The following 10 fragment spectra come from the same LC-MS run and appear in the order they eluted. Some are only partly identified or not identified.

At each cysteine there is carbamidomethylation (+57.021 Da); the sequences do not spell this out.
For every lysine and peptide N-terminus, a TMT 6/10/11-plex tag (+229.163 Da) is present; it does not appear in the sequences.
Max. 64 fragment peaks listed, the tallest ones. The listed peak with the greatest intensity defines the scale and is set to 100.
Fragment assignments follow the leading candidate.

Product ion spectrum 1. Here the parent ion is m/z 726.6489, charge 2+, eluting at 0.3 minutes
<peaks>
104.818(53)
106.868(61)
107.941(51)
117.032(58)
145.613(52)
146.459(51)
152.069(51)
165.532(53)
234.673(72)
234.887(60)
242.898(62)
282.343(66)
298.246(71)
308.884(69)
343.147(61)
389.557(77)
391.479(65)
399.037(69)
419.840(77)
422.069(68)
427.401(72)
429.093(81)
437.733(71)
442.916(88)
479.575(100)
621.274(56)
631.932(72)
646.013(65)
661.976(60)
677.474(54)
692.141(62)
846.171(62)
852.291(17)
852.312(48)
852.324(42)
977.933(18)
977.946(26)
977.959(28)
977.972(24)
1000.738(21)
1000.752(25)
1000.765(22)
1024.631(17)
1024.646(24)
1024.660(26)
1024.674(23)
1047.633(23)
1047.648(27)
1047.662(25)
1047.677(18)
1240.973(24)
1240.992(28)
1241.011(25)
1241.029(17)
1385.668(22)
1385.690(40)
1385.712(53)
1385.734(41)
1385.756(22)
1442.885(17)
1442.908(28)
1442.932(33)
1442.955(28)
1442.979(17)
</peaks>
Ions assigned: none made
Possible identities: not identified

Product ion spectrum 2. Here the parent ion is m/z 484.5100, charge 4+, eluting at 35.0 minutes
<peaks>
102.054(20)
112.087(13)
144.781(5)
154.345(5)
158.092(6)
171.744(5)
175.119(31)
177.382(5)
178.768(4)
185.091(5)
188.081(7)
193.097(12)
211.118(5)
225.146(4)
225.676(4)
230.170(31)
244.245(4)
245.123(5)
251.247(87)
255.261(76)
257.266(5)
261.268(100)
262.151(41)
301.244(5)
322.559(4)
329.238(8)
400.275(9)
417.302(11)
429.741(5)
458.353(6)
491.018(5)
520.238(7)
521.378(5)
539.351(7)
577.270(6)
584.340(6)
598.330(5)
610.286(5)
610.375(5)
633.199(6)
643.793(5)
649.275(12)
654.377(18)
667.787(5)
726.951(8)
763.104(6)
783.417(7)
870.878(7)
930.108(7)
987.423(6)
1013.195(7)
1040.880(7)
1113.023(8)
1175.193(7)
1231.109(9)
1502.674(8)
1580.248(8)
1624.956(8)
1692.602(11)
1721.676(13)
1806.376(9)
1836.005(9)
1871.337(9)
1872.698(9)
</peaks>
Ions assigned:
102.05	imm E
112.09	imm R-NH3
158.09	y1-NH3
175.12	y1
230.17	whole tag
245.12	y2-NH3
262.15	y2
301.24	a1
329.24	b1
400.28	b2
520.24	y4
539.35	b3-NH3
649.28	y5
654.38	b4-NH3
783.42	b5-NH3
Possible identities:
1. VARDEEKEEESR (95%)
Formula: C74[13C]8H137N21[15N]2O30; Bond coverage: 6 of 11; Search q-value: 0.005; Source protein: Rootletin (MGAL_10B030738, A0A8B6DTX0); Taxon: Mytilus galloprovincialis

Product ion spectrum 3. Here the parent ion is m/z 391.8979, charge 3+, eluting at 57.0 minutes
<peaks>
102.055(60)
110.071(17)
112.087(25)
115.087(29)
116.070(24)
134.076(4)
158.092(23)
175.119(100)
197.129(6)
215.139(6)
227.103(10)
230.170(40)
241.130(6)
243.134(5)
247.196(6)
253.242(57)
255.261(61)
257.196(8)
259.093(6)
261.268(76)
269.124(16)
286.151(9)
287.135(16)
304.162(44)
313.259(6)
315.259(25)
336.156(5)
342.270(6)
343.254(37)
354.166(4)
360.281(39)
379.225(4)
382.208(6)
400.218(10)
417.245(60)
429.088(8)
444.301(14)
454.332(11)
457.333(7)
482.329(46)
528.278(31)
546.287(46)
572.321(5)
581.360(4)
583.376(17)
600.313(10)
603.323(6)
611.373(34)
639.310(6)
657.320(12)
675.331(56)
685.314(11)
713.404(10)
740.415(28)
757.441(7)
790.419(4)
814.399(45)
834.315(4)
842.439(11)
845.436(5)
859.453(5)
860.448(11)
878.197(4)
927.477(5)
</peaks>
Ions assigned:
102.06	imm E
112.09	imm R-NH3
158.09	y1-NH3
175.12	y1
215.14	int EL-CO
230.17	whole tag
243.13	int EL
259.09	int EE
286.15	y2-H2O
287.14	y2-NH3
304.16	y2
315.26	a1
343.25	b1
379.23	b4++
400.22	y3-NH3
417.25	y3
482.33	b2-NH3
528.28	y4-H2O
546.29	y4
611.37	b3-NH3
657.32	y5-H2O
675.33	y5
740.42	b4-NH3
757.44	b4
814.40	y6-NH3
Possible identities:
1. LREELER (98%)
Formula: C47[13C]4H89N14[15N]O16; Bond coverage: 6 of 6; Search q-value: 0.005

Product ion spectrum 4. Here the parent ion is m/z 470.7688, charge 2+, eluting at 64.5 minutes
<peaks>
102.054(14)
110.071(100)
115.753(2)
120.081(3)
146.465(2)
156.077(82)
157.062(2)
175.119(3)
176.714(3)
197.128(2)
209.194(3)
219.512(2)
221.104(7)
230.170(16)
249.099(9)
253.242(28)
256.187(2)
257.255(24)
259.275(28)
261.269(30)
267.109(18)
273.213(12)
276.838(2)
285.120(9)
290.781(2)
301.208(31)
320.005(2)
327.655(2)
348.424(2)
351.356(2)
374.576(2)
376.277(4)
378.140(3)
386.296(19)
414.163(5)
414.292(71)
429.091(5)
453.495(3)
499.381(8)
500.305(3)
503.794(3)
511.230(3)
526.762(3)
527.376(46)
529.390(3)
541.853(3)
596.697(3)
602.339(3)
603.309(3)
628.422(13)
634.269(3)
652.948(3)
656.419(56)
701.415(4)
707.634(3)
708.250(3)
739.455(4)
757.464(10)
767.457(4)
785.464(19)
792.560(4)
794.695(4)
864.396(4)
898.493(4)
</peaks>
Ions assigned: none made
Possible identities: no confident match

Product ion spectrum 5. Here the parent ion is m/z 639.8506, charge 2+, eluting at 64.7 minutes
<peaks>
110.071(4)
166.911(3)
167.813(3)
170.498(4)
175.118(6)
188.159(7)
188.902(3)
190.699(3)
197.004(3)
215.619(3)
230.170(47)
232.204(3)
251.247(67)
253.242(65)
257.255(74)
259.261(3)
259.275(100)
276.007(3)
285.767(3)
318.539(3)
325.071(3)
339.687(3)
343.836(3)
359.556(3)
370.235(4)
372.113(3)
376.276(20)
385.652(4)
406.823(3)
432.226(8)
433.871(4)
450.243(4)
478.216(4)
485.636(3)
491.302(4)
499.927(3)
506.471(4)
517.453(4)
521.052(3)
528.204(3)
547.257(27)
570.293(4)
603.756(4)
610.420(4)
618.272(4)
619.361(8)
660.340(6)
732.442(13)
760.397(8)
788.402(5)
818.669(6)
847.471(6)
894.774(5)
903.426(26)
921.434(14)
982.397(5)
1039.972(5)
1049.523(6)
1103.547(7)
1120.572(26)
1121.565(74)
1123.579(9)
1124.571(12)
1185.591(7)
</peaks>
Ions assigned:
230.17	whole tag
376.28	y1
432.23	b2
491.30	y2
547.26	b3
619.36	y3
660.34	b4
732.44	y4
788.40	b5
847.47	y5
903.43	b6
Possible identities:
1. SDDLQDK (60%)
2. something else (40%)

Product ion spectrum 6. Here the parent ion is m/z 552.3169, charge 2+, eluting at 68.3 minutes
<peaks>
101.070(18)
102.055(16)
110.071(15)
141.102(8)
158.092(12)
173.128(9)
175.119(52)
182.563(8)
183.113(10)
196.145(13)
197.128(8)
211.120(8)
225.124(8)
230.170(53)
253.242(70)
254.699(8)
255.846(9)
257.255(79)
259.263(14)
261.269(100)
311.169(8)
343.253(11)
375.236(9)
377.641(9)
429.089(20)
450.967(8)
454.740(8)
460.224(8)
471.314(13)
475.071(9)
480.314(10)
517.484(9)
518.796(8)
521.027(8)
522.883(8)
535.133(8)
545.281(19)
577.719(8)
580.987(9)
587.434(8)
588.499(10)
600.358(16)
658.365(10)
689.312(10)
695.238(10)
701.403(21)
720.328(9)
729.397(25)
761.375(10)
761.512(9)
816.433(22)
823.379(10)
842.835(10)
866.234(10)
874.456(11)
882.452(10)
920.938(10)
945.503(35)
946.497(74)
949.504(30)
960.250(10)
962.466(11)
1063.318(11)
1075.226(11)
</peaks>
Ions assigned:
101.07	imm Q
102.06	imm E
158.09	y1-NH3
175.12	y1
230.17	whole tag
343.25	b1
375.24	y3
471.31	b2
600.36	b3
701.40	a4
729.40	b4
761.38	y6
816.43	b5
Possible identities:
1. IQEESLR (65%)
2. something else (35%)

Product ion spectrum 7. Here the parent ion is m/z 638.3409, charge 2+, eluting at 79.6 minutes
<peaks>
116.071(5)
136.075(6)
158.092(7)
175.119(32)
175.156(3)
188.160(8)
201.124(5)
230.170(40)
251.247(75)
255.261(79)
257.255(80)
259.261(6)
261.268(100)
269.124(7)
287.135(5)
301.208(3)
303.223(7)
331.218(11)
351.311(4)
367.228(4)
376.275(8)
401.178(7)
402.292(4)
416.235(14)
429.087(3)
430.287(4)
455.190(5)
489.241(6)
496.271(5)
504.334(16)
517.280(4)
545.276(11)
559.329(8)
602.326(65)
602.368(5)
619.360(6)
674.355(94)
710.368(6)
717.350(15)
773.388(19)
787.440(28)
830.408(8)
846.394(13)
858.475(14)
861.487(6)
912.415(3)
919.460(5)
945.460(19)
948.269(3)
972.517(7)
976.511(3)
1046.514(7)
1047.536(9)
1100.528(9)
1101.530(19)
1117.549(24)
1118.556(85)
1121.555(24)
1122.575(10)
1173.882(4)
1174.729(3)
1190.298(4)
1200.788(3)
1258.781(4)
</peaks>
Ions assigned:
158.09	y1-NH3
175.12	y1
230.17	whole tag
303.22	a1
331.22	b1
489.24	y4
559.33	b3
602.33	y5
674.36	b4
717.35	y6
787.44	b5
945.46	y8
Possible identities:
1. TLDDLDAQR (60%)
2. something else (40%)
Looks chimeric with: ADELDGAK, 2+, precursor 638.86. Ions: y1 376.28, b2 416.24, y3 504.33, b3 545.28, y4 619.36, b5 773.39, b6 830.41, y6 861.49, y7 976.51

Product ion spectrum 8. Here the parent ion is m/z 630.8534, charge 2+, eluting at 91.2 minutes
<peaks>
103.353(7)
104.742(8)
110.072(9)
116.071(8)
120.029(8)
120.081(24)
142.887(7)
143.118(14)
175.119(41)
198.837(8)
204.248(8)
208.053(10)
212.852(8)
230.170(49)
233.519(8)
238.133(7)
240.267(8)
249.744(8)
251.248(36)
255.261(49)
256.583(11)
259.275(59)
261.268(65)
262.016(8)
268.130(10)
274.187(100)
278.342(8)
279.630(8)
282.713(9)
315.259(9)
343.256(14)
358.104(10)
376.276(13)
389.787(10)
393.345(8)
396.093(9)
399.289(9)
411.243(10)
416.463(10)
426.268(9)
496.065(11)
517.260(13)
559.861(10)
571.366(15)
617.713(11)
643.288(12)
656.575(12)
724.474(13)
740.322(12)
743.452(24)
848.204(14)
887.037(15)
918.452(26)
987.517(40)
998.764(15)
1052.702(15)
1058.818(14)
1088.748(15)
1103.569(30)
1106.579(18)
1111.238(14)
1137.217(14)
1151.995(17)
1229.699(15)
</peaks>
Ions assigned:
175.12	y1
230.17	whole tag
274.19	y2
315.26	a1
343.26	b1
571.37	b3
743.45	b5
918.45	y8
987.52	b7
Possible identities:
1. IVETAEDVR (55%)
2. something else (45%)

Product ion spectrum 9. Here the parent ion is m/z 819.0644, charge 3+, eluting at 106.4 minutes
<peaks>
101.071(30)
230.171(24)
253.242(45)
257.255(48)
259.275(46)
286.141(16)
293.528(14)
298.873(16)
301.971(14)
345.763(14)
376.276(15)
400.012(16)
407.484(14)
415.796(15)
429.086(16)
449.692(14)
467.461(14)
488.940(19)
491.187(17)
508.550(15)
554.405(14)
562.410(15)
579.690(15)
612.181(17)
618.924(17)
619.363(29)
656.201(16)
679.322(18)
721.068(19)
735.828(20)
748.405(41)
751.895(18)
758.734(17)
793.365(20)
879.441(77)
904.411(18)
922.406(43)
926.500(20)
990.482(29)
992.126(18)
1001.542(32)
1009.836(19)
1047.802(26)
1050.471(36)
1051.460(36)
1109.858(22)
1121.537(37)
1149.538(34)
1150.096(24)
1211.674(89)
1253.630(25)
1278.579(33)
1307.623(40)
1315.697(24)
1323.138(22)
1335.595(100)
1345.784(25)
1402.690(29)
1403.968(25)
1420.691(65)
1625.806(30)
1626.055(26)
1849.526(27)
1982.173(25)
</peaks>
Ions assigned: none made
Possible identities: no peptide assigned

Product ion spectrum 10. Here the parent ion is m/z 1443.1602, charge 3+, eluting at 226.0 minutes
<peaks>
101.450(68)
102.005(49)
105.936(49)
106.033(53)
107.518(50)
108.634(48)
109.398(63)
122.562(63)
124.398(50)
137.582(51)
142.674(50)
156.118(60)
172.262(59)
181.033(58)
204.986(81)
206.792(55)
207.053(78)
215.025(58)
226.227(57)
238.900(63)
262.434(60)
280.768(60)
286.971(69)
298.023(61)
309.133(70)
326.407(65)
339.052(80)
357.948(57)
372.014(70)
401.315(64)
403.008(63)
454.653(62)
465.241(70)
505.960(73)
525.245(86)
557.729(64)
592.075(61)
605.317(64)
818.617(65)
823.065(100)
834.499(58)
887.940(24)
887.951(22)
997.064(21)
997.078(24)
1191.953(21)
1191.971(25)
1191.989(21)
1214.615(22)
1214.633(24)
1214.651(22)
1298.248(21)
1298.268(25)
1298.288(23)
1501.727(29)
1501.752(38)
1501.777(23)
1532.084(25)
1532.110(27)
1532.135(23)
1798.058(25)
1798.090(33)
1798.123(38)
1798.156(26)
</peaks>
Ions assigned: none made
Possible identities: no reliable match

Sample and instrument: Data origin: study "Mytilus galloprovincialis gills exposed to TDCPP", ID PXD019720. Organism of origin: Mytilus galloprovincialis. Experimental condition: run type: fraction series; material: gills; mixed conditions: control, solvent control (acetone) and TDCPP 10 µg/L at 7 and 28 days; extract: high pH reversed-phase peptide fraction; fraction: fraction 1. The proteins underwent trypsin digestion. Analysis was carried out on LTQ Orbitrap Elite.